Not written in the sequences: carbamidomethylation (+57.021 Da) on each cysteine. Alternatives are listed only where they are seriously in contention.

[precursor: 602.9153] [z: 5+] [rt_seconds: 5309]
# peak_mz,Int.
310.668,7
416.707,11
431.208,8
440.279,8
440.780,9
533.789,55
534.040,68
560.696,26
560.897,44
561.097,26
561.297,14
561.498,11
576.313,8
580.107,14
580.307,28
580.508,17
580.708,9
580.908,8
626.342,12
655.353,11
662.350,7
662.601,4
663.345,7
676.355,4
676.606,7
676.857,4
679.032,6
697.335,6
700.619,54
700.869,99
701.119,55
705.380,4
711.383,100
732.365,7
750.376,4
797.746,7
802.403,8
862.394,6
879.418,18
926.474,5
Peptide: NPPGPISSEPASPLHTIVIRDPDAAM(+15.99)RR
How sure: 0.90
Chemical formula: C129H212N40O41S
Mass error: -1.8 ppm
Explained intensity: 47%
Species: Mus musculus
Measured neutral mass: 3009.540 Da
Residues whose order the peaks leave open: P3-I6, P13-D21, P22-D23, A24-R28
Annotated peaks: 310.668: y5++; 416.707: y7++; 560.696: y26^5; 560.897: y26^5 iso1; 561.097: y26^5 iso2; 561.297: y26^5 iso3; 576.313: b6+; 580.107: y27^5; 580.307: y27^5 iso1; 580.508: y27^5 iso2; 580.708: y27^5 iso3; 626.342: y16+++; 655.353: y17+++; 663.345: b7+; 679.032: y18+++; 711.383: y19+++; 732.365: b8-H2O+; 750.376: b8+; 797.746: b23+++; 862.394: b9-NH3+; 879.418: b9+

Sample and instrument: Biological source: Mus musculus. Cross-linking mass spectrometry of mouse hippocampal synaptosomes cross-linked with DSSO to map synaptic protein complexes. Three biologically independent replicates were analysed, each fractionated by strong cation exchange. Proteolysis was carried out with trypsin. Measured on LTQ Orbitrap (CID).